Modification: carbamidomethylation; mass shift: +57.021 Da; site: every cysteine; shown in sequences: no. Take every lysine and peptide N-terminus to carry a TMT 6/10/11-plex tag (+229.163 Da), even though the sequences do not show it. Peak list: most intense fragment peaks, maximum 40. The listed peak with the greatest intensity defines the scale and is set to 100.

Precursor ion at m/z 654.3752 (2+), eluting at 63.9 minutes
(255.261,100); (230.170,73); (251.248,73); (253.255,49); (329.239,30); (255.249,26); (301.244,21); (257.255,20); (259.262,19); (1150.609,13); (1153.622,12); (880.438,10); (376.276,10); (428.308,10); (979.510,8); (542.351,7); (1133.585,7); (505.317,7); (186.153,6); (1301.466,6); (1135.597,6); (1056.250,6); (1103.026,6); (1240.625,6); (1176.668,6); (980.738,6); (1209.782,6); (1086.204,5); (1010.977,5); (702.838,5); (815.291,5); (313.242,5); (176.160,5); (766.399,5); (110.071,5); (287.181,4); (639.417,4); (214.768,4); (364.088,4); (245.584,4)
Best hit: VVNTCEK (almost certain)
Modifications: only the fixed ones
Formula: C50[13C]8H100N12[15N]2O17S
Calculated monoisotopic mass: 1306.7321 Da
Precursor error: +2.9 ppm
Matched intensity: 30%
Assignments:
(255.261,100) "unassigned"; (230.170,73) "intact tag"; (251.248,73) "unassigned"; (253.255,49) "unassigned"; (329.239,30) "b1"; (255.249,26) "unassigned"; (301.244,21) "a1"; (257.255,20) "unassigned"; (259.262,19) "unassigned"; (1150.609,13) "unassigned"; (1153.622,12) "unassigned"; (880.438,10) "y5"; (376.276,10) "y1"; (428.308,10) "b2"; (979.510,8) "y6"; (542.351,7) "b3"; (1133.585,7) "unassigned"; (505.317,7) "y2"; (186.153,6) "unassigned"; (1301.466,6) "unassigned"; (1135.597,6) "unassigned"; (1056.250,6) "unassigned"; (1103.026,6) "unassigned"; (1240.625,6) "unassigned"; (1176.668,6) "unassigned"; (980.738,6) "unassigned"; (1209.782,6) "unassigned"; (1086.204,5) "unassigned"; (1010.977,5) "unassigned"; (702.838,5) "unassigned"; (815.291,5) "unassigned"; (313.242,5) "unassigned"; (176.160,5) "unassigned"; (766.399,5) "y4"; (110.071,5) "unassigned"; (287.181,4) "unassigned"; (639.417,4) "unassigned"; (214.768,4) "unassigned"; (364.088,4) "unassigned"; (245.584,4) "unassigned"

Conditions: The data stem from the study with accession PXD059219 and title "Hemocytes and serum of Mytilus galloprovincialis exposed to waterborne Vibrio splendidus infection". The specimen is from Mytilus galloprovincialis. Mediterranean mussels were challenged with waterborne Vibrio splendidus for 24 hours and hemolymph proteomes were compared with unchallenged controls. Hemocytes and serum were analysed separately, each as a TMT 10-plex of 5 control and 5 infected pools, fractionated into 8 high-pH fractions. Sample details: run type: fraction series; material: hemocytes; tmt mix: 5 control and 5 Vibrio splendidus infected pools; fraction: high pH fraction 5. The enzyme used for digestion was trypsin. Note that the instrument was LTQ Orbitrap Elite.